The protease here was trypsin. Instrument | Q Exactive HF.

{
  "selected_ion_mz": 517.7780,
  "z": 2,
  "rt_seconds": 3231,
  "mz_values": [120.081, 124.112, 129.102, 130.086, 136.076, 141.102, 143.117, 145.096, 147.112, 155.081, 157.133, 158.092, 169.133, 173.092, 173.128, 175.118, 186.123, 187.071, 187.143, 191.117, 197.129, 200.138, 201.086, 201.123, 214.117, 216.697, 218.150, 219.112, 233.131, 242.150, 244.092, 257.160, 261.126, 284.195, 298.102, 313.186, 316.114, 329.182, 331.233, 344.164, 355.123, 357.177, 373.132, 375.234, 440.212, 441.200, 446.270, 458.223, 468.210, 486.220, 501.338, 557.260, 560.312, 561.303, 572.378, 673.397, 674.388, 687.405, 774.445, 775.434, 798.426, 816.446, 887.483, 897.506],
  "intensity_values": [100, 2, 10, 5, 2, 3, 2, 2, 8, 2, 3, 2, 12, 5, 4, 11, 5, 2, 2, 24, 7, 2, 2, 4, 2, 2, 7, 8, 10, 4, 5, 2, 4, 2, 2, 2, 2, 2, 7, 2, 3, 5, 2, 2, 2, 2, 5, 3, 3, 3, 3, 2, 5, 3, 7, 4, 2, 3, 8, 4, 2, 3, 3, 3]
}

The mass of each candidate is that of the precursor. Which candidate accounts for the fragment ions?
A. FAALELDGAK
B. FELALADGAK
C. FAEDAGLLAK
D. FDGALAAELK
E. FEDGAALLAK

Pick C, FAEDAGLLAK.

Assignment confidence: 0.99
Annotation: Imm-F 120.081, a2 191.117, y1-H2O 129.102, y1 147.112, b2 219.112, y2 218.150, y6 572.378, y3 331.233, int DAG 244.092, y1-NH3 130.086, int DAGL 357.177, int AE-CO 173.092, y2-NH3 201.123, int AGL 242.150, y9 887.483, y7 687.405, y8 816.446, y5 501.338, int EDAG 373.132, int AE 201.086, int AED-H2O 298.102, int AED 316.114, int GLL 284.195, int DA 187.071, y2-H2O 200.138